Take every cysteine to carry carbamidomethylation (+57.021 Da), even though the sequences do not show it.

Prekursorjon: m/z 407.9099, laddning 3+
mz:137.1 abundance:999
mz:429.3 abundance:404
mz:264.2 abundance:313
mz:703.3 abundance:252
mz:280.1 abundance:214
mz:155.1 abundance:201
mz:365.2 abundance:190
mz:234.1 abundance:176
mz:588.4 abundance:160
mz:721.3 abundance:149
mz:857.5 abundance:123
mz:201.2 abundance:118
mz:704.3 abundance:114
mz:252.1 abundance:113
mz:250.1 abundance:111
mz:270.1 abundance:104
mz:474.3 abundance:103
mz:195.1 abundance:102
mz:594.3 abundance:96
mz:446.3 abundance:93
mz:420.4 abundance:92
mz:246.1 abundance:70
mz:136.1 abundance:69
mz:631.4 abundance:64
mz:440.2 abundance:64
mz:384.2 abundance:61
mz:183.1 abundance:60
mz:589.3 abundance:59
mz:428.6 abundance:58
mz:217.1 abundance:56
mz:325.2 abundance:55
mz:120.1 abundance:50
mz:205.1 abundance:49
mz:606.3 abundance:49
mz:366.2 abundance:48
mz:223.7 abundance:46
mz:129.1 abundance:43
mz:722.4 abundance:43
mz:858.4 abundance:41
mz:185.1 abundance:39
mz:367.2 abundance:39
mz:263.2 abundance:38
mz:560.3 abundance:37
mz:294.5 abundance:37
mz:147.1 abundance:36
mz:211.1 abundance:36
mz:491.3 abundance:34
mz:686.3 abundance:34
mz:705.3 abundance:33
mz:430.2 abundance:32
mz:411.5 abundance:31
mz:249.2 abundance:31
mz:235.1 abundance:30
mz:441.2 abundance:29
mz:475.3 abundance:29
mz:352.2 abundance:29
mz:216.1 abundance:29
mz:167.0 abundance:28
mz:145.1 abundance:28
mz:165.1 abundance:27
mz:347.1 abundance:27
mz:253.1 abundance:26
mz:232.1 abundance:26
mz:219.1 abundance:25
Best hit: IK(+8.01)DPR(+10.01)PLNDK(+8.01)
Chance of being right: 0.99
Alternatives: nothing close
Molecular formula: C34[13C]18H90N8[15N]8O16 | Calculated mass: 1220.7087 Da | Mass error: -0.7 ppm | Bond coverage: 6 of 9 | From protein: Kinetochore protein NDC80 homolog (NDC80, O14777) | Location: 80-89 | Order taken from the database: I1-K2, P4-R5, P6-L7
Assigned peaks: 137.1 y(1)-H2O | 429.3 y(7)++ | 280.1 b(7)+++ | 155.1 y(1) | 365.2 b(3) | 857.5 y(7) | 252.1 y(2)-H2O | 250.1 b(2) | 270.1 y(2) | 594.3 y(5) | 384.2 y(3) | 183.1 b(3)++ | 858.4 y(7) isotope | 347.1 b(3)-H2O

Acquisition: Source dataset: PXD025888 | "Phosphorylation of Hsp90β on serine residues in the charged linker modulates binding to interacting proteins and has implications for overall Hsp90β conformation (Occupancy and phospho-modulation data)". In terms of species, the sample is from Homo sapiens. Spectra from Orbitrap Fusion. Fragment m/z values are accurate only to about 0.5.